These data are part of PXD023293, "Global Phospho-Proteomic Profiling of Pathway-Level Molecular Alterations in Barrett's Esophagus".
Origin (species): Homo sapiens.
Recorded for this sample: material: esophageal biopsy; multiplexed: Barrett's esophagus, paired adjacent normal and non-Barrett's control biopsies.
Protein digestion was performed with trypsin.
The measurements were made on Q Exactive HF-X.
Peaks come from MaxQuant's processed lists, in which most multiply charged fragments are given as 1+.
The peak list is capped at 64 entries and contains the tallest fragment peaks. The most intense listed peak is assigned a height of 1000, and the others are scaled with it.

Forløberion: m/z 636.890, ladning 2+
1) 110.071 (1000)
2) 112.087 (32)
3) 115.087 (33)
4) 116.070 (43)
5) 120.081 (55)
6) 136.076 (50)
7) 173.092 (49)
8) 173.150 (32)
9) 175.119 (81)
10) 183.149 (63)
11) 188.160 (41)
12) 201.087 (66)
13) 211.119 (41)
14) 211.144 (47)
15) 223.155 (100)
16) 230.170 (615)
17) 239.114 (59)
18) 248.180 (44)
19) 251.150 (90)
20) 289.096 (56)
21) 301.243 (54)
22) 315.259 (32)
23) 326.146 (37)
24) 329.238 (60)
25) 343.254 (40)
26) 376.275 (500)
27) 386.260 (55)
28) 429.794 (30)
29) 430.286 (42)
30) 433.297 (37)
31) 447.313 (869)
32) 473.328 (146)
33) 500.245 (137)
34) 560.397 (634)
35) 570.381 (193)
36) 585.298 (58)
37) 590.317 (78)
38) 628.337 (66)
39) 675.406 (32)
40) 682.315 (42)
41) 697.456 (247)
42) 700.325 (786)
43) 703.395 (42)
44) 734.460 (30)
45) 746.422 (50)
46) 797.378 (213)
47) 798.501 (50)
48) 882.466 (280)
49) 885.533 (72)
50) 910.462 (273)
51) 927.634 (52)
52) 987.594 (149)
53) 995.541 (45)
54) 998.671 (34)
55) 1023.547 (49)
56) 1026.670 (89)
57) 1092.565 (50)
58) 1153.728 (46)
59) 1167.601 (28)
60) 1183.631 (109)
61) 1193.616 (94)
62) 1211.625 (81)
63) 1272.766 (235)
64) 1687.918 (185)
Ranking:
  [+229.1629]-VTC[+57.0215]LPPK[+229.1629], 90%
PTMs: a TMT 6/10/11-plex tag on the N-terminus, carbamidomethylation on C3 and a TMT 6/10/11-plex tag on K7
Protein: Inactive tyrosine-protein kinase 7 (PTK7, Q13308)
Stretches of unproven order: none
Fragment ions: 230.170 cleaved tag, 301.243 a1, 329.238 b1, 376.275 y1, 430.286 b2, 473.328 y2, 570.381 y3, 590.317 b3, 675.406 a4, 703.395 b4, 1272.766 precursor